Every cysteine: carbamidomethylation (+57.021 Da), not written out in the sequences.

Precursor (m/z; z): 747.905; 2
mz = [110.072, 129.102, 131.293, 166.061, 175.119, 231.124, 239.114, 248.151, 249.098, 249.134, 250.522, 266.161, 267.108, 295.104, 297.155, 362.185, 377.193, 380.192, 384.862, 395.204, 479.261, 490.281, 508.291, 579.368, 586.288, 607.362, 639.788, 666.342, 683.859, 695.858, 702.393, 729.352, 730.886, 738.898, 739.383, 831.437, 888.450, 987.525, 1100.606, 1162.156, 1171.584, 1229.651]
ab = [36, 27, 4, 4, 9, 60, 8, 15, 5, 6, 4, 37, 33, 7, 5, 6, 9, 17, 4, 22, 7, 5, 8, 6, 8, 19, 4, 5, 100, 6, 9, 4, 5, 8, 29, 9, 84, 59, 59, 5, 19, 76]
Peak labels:
175.119 y1
702.393 y6
831.437 y7
888.450 y8
987.525 y9
1100.606 y10
1229.651 y11
683.859 y12 2+
266.161 b2
395.204 b3
508.291 b4
607.362 b5
248.151 b2-H2O
249.134 b2-NH3
377.193 b3-H2O
490.281 b4-H2O
738.898 prec-H2O 2+
739.383 prec-NH3 2+
239.114 internal HE-CO
249.098 internal HE-H2O
267.108 internal HE
362.185 internal HEI-H2O
380.192 internal HEI
479.261 internal HEIV
110.072 imm H
Possible identities:
  KHEIVGETQNLAR [99%]
Modified residues: none
Molecular formula: C63H107N21O21
Share of listed intensity explained: 79%
Bonds covered: 8 of 12
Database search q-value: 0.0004
Protein: Uncharacterized protein (PSYICH_LOCUS7382, A0A9P0GE83)
Location: 226-238
Protein's organism: Psylliodes chrysocephalus
Neutral mass: 1493.795 Da
Order not shown by the fragments: T8-A12

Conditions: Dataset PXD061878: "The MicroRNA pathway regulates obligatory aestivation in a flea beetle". The sample analysed here came from Psylliodes chrysocephalus. Sample conditions: material: whole body, adult females (pool of 4). Protease used: trypsin. Fragmentation by HCD; spectra measured on Q Exactive.